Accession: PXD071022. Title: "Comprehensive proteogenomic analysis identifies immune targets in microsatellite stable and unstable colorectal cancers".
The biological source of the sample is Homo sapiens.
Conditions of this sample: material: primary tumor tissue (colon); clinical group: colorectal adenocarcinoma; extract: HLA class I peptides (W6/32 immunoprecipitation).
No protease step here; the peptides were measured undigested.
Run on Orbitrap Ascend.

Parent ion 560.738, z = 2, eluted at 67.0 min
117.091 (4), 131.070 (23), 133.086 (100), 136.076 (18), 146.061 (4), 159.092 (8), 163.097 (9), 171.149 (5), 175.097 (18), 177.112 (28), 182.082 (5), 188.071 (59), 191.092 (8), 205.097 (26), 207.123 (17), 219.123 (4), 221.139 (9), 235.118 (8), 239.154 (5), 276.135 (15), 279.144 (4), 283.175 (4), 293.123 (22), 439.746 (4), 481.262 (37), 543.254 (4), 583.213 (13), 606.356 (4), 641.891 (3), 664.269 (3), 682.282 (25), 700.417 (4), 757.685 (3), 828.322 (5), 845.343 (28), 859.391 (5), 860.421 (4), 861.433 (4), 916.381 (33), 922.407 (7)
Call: SHDNEVYAW
Probability: 99%
Chemical formula: C50H65N13O17; Monoisotopic mass: 1119.4621 Da; Share of listed intensity explained: 30%; From protein: Probable E3 ubiquitin-protein ligase HERC1 (HERC1, Q15751); Protein positions: 681-689; Taxon: Homo sapiens; Observed mass: 1119.461 Da
Peak labels:
- b8, 916.381
- b7, 845.343
- y1, 205.097
- b6, 682.282
- imm. Y, 136.076
- y2, 276.135
- b5, 583.213
- imm. W, 159.092
- b7-NH3, 828.322
- b6-H2O, 664.269